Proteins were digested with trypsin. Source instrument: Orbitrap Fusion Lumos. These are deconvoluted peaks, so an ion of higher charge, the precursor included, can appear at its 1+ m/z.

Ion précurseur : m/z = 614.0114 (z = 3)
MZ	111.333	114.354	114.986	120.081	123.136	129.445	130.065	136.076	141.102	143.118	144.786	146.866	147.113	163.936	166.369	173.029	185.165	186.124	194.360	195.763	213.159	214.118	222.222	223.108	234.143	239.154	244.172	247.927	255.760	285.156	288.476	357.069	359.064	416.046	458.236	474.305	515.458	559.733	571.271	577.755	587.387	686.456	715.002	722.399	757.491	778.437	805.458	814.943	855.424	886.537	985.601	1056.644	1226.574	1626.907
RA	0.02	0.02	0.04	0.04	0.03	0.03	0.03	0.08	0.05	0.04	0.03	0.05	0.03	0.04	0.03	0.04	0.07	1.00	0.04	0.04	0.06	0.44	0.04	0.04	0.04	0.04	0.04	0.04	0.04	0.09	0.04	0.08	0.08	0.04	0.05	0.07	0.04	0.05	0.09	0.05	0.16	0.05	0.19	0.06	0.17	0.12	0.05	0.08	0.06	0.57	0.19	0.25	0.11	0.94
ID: NVALEEQAVEAVLAK(cam)AK [0.70]
What each peak is:
y1: 147.113
y4: 474.305
y5: 587.387
y6: 686.456
y7: 757.491
y8: 886.537
y9: 985.601
y10: 1056.644
y14^2: 778.437
y15: 1626.907
b2: 214.118
b3: 285.156
b8: 855.424
a2: 186.124
int VL-CO: 185.165
int VL: 213.159